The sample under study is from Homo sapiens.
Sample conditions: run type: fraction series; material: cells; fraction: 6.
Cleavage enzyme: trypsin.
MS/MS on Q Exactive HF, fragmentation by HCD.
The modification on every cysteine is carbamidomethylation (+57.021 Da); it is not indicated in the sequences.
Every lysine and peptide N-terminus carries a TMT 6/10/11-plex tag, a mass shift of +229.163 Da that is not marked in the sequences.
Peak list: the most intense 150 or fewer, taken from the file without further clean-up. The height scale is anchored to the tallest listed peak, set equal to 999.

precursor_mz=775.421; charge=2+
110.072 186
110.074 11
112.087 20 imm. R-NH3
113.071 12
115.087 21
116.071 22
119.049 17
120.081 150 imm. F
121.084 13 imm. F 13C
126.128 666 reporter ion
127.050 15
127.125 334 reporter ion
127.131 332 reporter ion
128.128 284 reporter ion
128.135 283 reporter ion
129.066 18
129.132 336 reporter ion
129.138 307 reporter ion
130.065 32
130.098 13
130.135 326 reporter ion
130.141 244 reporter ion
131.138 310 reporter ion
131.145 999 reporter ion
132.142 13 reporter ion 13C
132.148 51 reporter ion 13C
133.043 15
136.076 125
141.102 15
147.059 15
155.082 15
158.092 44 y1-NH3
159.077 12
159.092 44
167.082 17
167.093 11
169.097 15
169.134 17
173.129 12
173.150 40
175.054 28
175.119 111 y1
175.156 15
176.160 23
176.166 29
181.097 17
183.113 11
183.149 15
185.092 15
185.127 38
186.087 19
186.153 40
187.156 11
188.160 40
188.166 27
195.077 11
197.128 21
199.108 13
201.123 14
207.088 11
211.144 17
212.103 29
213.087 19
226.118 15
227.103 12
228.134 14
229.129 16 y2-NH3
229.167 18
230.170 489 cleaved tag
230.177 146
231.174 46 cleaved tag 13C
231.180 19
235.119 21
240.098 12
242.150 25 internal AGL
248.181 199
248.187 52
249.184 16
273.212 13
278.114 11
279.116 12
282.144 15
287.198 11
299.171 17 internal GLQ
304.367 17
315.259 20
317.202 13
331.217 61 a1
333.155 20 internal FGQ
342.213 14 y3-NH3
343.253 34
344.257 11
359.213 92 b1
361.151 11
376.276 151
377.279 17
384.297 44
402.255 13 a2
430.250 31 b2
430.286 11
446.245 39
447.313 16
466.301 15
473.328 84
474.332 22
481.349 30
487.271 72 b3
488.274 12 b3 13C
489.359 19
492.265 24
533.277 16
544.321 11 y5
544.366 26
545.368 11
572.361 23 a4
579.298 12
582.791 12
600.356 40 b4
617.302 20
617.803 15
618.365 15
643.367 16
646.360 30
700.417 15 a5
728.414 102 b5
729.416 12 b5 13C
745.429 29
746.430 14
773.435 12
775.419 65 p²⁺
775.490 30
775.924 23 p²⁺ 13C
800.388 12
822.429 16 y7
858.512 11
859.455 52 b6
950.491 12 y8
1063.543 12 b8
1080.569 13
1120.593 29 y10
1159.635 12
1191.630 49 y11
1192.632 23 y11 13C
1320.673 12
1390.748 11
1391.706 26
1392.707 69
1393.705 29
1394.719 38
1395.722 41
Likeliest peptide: EAGLQMFGQLAR
Est. probability: 0.99
Modified residues: only the fixed ones | Elemental formula: C65[13C]4H113N18[15N]O19S | Theoretical neutral mass: 1548.8285 Da | Matched intensity: 69% | Cleavages seen: 9 of 11 | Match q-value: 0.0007 | From protein: Ubiquitin conjugation factor E4 A (UBE4A, Q14139) | Position in protein: 833-844 | Organism: Homo sapiens | Precursor neutral mass: 1548.827 Da | Order taken from the database: Q9-A11